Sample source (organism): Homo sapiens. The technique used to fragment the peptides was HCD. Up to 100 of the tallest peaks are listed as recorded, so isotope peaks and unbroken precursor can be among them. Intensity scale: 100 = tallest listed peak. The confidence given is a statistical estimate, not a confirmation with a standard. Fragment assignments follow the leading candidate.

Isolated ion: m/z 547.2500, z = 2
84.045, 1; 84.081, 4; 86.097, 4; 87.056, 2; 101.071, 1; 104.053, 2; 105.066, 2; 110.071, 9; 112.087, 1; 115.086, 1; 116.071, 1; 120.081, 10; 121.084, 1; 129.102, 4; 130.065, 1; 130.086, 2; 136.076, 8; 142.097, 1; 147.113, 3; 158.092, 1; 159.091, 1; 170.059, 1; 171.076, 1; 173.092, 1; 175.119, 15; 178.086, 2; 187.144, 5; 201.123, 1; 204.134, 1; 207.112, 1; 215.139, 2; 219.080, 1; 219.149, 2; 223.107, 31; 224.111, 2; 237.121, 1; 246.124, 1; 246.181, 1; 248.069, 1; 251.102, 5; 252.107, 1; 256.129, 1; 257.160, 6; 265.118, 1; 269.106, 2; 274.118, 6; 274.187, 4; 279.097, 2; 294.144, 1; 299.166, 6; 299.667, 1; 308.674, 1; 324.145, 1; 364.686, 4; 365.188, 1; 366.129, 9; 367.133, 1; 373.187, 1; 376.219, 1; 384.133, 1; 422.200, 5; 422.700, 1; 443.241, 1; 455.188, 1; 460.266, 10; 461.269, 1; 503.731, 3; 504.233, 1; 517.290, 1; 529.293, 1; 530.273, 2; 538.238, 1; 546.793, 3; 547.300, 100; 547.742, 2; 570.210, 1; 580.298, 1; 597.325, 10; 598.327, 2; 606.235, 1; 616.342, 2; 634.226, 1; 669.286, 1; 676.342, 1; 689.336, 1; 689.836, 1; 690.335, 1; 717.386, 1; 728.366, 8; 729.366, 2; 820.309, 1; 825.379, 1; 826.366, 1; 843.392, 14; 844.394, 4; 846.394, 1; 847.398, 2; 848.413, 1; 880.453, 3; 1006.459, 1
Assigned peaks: y1 +R at 175.119, y2 +V at 274.187, y3 +W at 460.266, y4 +H at 597.325, y4++ at 299.166, y5 +M at 728.366, y5++ at 364.686, y6 +D at 843.392, y6++ at 422.200, y7 +Y at 1006.459, y7++ at 503.731, b2 +SY at 251.102, b3 +D at 366.129, b5 +MH at 634.226, b6 +W at 820.309, y1-NH3 at 158.092, y2-NH3 at 257.160, y3-NH3 at 443.241, y4-NH3 at 580.298, y6-H2O at 825.379, y6-NH3 at 826.366, a2 at 223.107, a5 at 606.235, prec-H2O++ at 538.238, internal MH at 269.106, internal YD at 279.097, internal HW at 324.145, internal DMH at 384.133, internal MHW at 455.188, internal DMHW at 570.210, imm(M) at 104.053, imm(H) at 110.071, imm(R-NH3) at 112.087, imm(Y) at 136.076, imm(W) at 159.091, a2 iso1 at 224.111, b2 iso1 at 252.107, y4++ iso1 at 299.667, y5++ iso1 at 365.188, b3 iso1 at 367.133, y6++ iso1 at 422.700, y3 iso1 at 461.269, y7++ iso1 at 504.233, y4 iso1 at 598.327, y5 iso1 at 729.366, y6 iso1 at 844.394
Proposed peptides: {"SYDMHWVR": "99%"}
Modified residues: none | Formula: C49H68N14O13S | Theoretical neutral mass: 1092.4811 Da | Cleavages seen: 7 of 7 | Protein: Immunoglobulin heavy variable 3-13 (IGHV3-13, P01766) | Taxon: Homo sapiens | Observed mass: 1092.485 Da | Order not shown by the fragments: none